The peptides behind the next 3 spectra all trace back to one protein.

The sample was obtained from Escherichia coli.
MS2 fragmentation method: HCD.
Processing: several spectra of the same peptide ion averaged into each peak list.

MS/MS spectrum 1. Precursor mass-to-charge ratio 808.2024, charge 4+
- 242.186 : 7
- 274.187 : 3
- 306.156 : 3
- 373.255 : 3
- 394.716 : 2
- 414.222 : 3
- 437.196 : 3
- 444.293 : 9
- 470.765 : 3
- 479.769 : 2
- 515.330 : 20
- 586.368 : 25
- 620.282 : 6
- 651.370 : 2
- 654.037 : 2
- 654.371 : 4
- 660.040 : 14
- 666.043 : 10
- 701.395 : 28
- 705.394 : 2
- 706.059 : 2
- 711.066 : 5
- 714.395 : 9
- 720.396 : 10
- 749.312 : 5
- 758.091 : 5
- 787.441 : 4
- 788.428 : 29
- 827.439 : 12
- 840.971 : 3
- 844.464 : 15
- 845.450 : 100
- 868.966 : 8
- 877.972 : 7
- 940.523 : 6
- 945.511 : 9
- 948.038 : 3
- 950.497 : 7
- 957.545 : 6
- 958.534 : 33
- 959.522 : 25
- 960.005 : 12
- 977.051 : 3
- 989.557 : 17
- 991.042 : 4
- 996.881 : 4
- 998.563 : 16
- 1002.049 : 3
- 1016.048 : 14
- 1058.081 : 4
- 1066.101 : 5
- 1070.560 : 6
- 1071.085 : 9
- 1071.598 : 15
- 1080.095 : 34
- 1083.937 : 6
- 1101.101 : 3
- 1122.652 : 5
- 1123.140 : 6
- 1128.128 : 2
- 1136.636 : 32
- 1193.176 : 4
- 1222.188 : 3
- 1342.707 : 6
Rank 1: KIPAHMIIIASHRPDITTYLLGSN[+0.9840]AAAVVR (prob. 0.99)
Annotation:
- 242.186 : 7 <b2>
- 274.187 : 3 <y2>
- 306.156 : 3 <internal-PAH>
- 373.255 : 3 <y3>
- 394.716 : 2 <y8++>
- 414.222 : 3 <y9-H2O++>
- 437.196 : 3 <internal-PAHM>
- 444.293 : 9 <y4>
- 470.765 : 3 <y10-H2O++>
- 479.769 : 2 <y10++>
- 515.330 : 20 <y5>
- 586.368 : 25 <y6>
- 620.282 : 6 <?>
- 651.370 : 2 <?>
- 654.037 : 2 <?>
- 654.371 : 4 <?>
- 660.040 : 14 <?>
- 666.043 : 10 <b18+++>
- 701.395 : 28 <y7>
- 705.394 : 2 <?>
- 706.059 : 2 <?>
- 711.066 : 5 <?>
- 714.395 : 9 <?>
- 720.396 : 10 <b19+++>
- 749.312 : 5 <?>
- 758.091 : 5 <b20+++>
- 787.441 : 4 <?>
- 788.428 : 29 <y8>
- 827.439 : 12 <y9-H2O>
- 840.971 : 3 <b15++>
- 844.464 : 15 <?>
- 845.450 : 100 <y9>
- 868.966 : 8 <?>
- 877.972 : 7 <?>
- 940.523 : 6 <y10-H2O>
- 945.511 : 9 <?>
- 948.038 : 3 <b17++>
- 950.497 : 7 <?>
- 957.545 : 6 <?>
- 958.534 : 33 <y10>
- 959.522 : 25 <y18++>
- 960.005 : 12 <?>
- 977.051 : 3 <?>
- 989.557 : 17 <b18-H2O++>
- 991.042 : 4 <?>
- 996.881 : 4 <y28+++>
- 998.563 : 16 <b18++>
- 1002.049 : 3 <?>
- 1016.048 : 14 <?>
- 1058.081 : 4 <?>
- 1066.101 : 5 <?>
- 1070.560 : 6 <?>
- 1071.085 : 9 <b19-H2O++>
- 1071.598 : 15 <b19-H2O++ isotope>
- 1080.095 : 34 <b19++>
- 1083.937 : 6 <?>
- 1101.101 : 3 <?>
- 1122.652 : 5 <?>
- 1123.140 : 6 <?>
- 1128.128 : 2 <b20-NH3++>
- 1136.636 : 32 <b20++>
- 1193.176 : 4 <b21++>
- 1222.188 : 3 <?>
- 1342.707 : 6 <?>

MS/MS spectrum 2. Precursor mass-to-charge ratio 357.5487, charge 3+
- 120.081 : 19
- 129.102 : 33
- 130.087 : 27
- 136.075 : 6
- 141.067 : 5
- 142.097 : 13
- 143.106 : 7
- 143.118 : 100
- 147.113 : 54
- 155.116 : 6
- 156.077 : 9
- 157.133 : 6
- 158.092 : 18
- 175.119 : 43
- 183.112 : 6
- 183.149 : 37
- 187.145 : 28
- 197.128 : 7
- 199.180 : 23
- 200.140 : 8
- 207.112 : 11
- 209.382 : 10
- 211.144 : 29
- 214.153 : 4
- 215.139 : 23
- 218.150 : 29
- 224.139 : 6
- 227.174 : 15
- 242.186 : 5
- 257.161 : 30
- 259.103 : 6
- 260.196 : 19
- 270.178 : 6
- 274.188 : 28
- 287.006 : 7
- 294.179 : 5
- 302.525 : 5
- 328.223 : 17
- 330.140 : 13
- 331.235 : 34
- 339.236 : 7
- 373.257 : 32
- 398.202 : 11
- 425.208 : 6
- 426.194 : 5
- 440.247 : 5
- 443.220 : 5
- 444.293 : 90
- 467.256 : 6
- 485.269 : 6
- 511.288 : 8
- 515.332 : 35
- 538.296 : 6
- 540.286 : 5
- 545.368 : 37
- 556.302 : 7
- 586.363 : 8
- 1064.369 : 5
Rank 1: LLGSNAAAVVR (prob. 0.99)
Annotation:
- 120.081 : 19 <?>
- 129.102 : 33 <?>
- 130.087 : 27 <?>
- 136.075 : 6 <?>
- 141.067 : 5 <?>
- 142.097 : 13 <?>
- 143.106 : 7 <?>
- 143.118 : 100 <?>
- 147.113 : 54 <?>
- 155.116 : 6 <?>
- 156.077 : 9 <?>
- 157.133 : 6 <?>
- 158.092 : 18 <y1-NH3>
- 175.119 : 43 <y1>
- 183.112 : 6 <?>
- 183.149 : 37 <?>
- 187.145 : 28 <?>
- 197.128 : 7 <?>
- 199.180 : 23 <a2>
- 200.140 : 8 <?>
- 207.112 : 11 <?>
- 209.382 : 10 <?>
- 211.144 : 29 <?>
- 214.153 : 4 <?>
- 215.139 : 23 <?>
- 218.150 : 29 <?>
- 224.139 : 6 <?>
- 227.174 : 15 <b2>
- 242.186 : 5 <?>
- 257.161 : 30 <y2-NH3>
- 259.103 : 6 <internal-GSN>
- 260.196 : 19 <?>
- 270.178 : 6 <internal-AVV>
- 274.188 : 28 <y2>
- 287.006 : 7 <?>
- 294.179 : 5 <?>
- 302.525 : 5 <?>
- 328.223 : 17 <?>
- 330.140 : 13 <internal-GSNA>
- 331.235 : 34 <?>
- 339.236 : 7 <?>
- 373.257 : 32 <y3>
- 398.202 : 11 <?>
- 425.208 : 6 <?>
- 426.194 : 5 <?>
- 440.247 : 5 <?>
- 443.220 : 5 <?>
- 444.293 : 90 <y4>
- 467.256 : 6 <b5-H2O>
- 485.269 : 6 <b5>
- 511.288 : 8 <?>
- 515.332 : 35 <y5>
- 538.296 : 6 <b6-H2O>
- 540.286 : 5 <?>
- 545.368 : 37 <?>
- 556.302 : 7 <b6>
- 586.363 : 8 <y6>
- 1064.369 : 5 <?>

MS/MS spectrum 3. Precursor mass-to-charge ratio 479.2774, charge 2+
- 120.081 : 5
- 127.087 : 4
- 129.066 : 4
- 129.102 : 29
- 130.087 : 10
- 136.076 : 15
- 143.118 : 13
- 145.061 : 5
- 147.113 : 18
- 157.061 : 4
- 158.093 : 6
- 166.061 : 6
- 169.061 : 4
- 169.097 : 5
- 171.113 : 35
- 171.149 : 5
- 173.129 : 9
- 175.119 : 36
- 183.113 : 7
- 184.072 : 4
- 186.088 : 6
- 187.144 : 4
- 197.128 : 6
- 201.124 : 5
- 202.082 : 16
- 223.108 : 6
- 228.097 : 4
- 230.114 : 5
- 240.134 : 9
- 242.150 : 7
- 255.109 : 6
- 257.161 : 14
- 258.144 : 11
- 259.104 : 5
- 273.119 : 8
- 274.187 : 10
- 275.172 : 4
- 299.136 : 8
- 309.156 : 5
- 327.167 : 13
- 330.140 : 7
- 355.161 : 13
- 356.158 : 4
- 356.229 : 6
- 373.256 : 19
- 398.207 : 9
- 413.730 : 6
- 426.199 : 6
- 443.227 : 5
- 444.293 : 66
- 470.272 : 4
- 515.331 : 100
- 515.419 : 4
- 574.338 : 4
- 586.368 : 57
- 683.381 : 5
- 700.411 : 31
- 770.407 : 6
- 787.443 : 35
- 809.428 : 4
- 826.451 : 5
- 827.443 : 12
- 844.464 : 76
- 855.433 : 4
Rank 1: LGSNAAAVVR (prob. 0.99)
Annotation:
- 120.081 : 5 <?>
- 127.087 : 4 <?>
- 129.066 : 4 <?>
- 129.102 : 29 <?>
- 130.087 : 10 <?>
- 136.076 : 15 <?>
- 143.118 : 13 <a2>
- 145.061 : 5 <internal-GS>
- 147.113 : 18 <?>
- 157.061 : 4 <?>
- 158.093 : 6 <y1-NH3>
- 166.061 : 6 <?>
- 169.061 : 4 <?>
- 169.097 : 5 <?>
- 171.113 : 35 <b2>
- 171.149 : 5 <?>
- 173.129 : 9 <?>
- 175.119 : 36 <y1>
- 183.113 : 7 <?>
- 184.072 : 4 <internal-SN-H2O>
- 186.088 : 6 <internal-NA>
- 187.144 : 4 <?>
- 197.128 : 6 <?>
- 201.124 : 5 <?>
- 202.082 : 16 <internal-SN>
- 223.108 : 6 <?>
- 228.097 : 4 <?>
- 230.114 : 5 <?>
- 240.134 : 9 <b3-H2O>
- 242.150 : 7 <internal-AAV>
- 255.109 : 6 <internal-SNA-H2O>
- 257.161 : 14 <y2-NH3>
- 258.144 : 11 <b3>
- 259.104 : 5 <internal-GSN>
- 273.119 : 8 <internal-SNA>
- 274.187 : 10 <y2>
- 275.172 : 4 <?>
- 299.136 : 8 <?>
- 309.156 : 5 <?>
- 327.167 : 13 <?>
- 330.140 : 7 <internal-GSNA>
- 355.161 : 13 <b4-NH3>
- 356.158 : 4 <b4-NH3 isotope>
- 356.229 : 6 <y3-NH3>
- 373.256 : 19 <y3>
- 398.207 : 9 <?>
- 413.730 : 6 <y9-H2O++>
- 426.199 : 6 <b5-NH3>
- 443.227 : 5 <b5>
- 444.293 : 66 <y4>
- 470.272 : 4 <parent-H2O++>
- 515.331 : 100 <y5>
- 515.419 : 4 <?>
- 574.338 : 4 <?>
- 586.368 : 57 <y6>
- 683.381 : 5 <y7-NH3>
- 700.411 : 31 <y7>
- 770.407 : 6 <?>
- 787.443 : 35 <y8>
- 809.428 : 4 <?>
- 826.451 : 5 <y9-H2O>
- 827.443 : 12 <y9-NH3>
- 844.464 : 76 <y9>
- 855.433 : 4 <?>

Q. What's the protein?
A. Universal stress protein F (uspF, P37903).

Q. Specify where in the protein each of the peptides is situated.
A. KIPAHMIIIASHRPDITTYLLGSNAAAVVR (105-134), LLGSNAAAVVR (124-134), LGSNAAAVVR (125-134).

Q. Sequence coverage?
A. 30 of 144 amino acid residues (21%).